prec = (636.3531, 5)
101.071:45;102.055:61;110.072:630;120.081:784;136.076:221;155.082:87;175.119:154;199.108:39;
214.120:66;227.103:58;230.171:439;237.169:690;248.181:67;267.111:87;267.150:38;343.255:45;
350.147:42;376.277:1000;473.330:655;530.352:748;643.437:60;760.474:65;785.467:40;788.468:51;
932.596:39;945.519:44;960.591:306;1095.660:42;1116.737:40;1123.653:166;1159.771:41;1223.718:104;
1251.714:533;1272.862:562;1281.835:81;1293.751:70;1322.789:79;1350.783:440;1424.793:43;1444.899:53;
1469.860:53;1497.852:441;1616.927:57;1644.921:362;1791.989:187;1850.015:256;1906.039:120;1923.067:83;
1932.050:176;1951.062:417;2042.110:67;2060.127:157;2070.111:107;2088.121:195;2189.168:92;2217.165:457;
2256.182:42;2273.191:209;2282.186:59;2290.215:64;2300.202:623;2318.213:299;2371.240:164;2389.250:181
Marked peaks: [(376.277, "y_1"), (473.330, "y_2"), (237.169, "y_2++"), (530.352, "y_3"), (643.437, "y_4"), (960.591, "b_5"), (1123.653, "b_6"), (1251.714, "b_7"), (1350.783, "b_8"), (1497.852, "b_9"), (1644.921, "b_10"), (1791.989, "b_11"), (1932.050, "b_13-H2O"), (2300.202, "b_16-NH3"), (2371.240, "b_17-NH3"), (932.596, "a_5"), (1095.660, "a_6"), (1223.718, "a_7"), (1322.789, "a_8"), (1469.860, "a_9"), (1616.927, "a_10"), (155.082, "internal-GP"), (267.111, "internal-HE"), (101.071, "immonium Q"), (102.055, "immonium E"), (110.072, "immonium H"), (120.081, "immonium F"), (136.076, "immonium Y"), (230.171, "cleaved tag")]
Candidate: (tmt)-STANK(tmt)YQVFFFGTHETAFLGPK(tmt) (confident)
Modified residues: a TMT 6/10/11-plex tag on the N-terminus, a TMT 6/10/11-plex tag on K5 and a TMT 6/10/11-plex tag on K22 | Molecular formula: C142[13C]12H228N31[15N]3O38 | Error: +0.7 ppm | Explained intensity: 68% | Bonds covered: 11 of 21 | Taxon: Homo sapiens | Observed mass: 3176.729 Da | Residues the ladder does not order: S1-K5, G12-F18

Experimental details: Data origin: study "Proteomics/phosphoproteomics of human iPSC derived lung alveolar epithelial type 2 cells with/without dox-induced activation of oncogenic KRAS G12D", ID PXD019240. Taxonomy: Homo sapiens. The sample: strain: iPSC line with NKX2-1 GFP and SFTPC tdTomato reporters; material: iPSC-derived alveolar epithelial type 2 cells; genotype: doxycycline-inducible KRAS G12D in AAVS1; extract: whole proteome; tmt mix: doxycycline vs vehicle. Protease used: trypsin. Spectrometer: Q Exactive HF-X. Fragments with a clear isotope pattern were recalculated as singly charged ions.